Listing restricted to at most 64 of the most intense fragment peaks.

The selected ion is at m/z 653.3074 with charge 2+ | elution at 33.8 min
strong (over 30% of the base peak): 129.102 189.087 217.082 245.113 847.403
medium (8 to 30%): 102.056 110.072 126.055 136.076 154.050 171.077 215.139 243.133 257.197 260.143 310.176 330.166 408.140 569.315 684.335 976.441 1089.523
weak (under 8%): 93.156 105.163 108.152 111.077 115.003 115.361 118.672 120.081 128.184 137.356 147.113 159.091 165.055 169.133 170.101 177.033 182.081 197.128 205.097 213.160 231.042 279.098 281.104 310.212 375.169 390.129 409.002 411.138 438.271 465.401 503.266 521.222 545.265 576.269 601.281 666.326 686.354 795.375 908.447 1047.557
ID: SELEYDMKKY
Probability: 0.99
PTMs: none
Mass error: +3.4 ppm
Bond coverage: 8 of 9
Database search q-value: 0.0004
Protein: Condensin-2 complex subunit D3 (NCAPD3, P42695)
Location: 1250-1259
Species: Homo sapiens
Neutral mass: 1304.600 Da
Stretches of unproven order: S1-E2
Identified fragments:
102.06,Imm-E
136.08,Imm-Y
182.08,y1
189.09,a2
215.14,EL-CO internal
217.08,b2
243.13,EL internal
257.20,KK internal
260.14,MK internal
279.10,YD internal
310.18,y2
330.17,b3
375.17,DMK internal
390.13,EYD-H2O internal
408.14,EYD internal
438.27,y3
503.27,DMKK internal
521.22,LEYD internal
545.27,y8 2+
569.32,y4
601.28,y9-NH3 2+
666.33,y5-H2O
684.34,y5
847.40,y6
976.44,y7
1089.52,y8

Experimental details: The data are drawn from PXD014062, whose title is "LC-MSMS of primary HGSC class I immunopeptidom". organism=Homo sapiens. Sample conditions: material: ovarian tumor tissue; clinical group: high-grade serous ovarian carcinoma; extract: MHC class I immunoprecipitated peptides (W6/32). No digest: the peptides were measured without adding a protease. Measurements were performed with Q Exactive HF as the instrument.